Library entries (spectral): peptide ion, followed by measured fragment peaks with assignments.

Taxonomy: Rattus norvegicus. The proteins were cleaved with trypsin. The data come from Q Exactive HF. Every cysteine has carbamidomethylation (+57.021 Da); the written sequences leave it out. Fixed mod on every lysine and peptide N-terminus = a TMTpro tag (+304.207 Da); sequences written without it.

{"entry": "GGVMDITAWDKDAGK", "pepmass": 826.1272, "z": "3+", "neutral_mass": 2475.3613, "mz_array": [110.071, 120.081, 136.076, 138.055, 159.092, 175.119, 204.087, 230.170, 233.180, 305.214, 323.225, 348.256, 388.290, 418.298, 434.257, 451.320, 508.342, 518.327, 522.357, 562.316, 579.379, 580.364, 649.367, 651.400, 694.407, 736.489, 764.393, 803.459, 822.398, 824.410, 877.474, 916.544, 925.460, 966.573, 971.591, 979.528, 1017.591, 1049.564, 1126.709, 1241.736, 1350.668, 1427.817, 1490.889, 1495.908, 1556.865, 1652.022, 1712.987, 1741.882, 1813.882, 1899.005, 1928.959, 1960.061, 1992.995, 2083.207, 2156.095, 2162.125, 2166.134, 2247.219, 2302.236, 2316.241, 2321.252, 2397.202, 2477.376, 2875.432], "intensity_array": [21, 17, 9, 9, 19, 10, 5, 23, 8, 18, 26, 5, 9, 6, 5, 27, 7, 9, 6, 6, 11, 9, 5, 13, 5, 5, 31, 6, 5, 7, 8, 5, 7, 5, 6, 5, 5, 8, 16, 8, 12, 11, 11, 19, 8, 58, 6, 10, 4, 15, 4, 5, 9, 8, 7, 6, 8, 8, 14, 31, 100, 5, 82, 9], "assignment": ["", "", "", "", "Imm-W", "", "", "", "", "tag ion", "", "", "", "", "", "y1", "y2", "b3", "", "", "y3", "", "b4", "", "y4", "", "b5", "", "", "", "b6", "", "", "", "", "", "", "b8", "y5", "y6", "b10", "y7", "", "", "", "", "y10", "", "", "", "", "", "", "", "", "", "", "", "", "", "", "", "", ""]}
Estimated probability: 0.99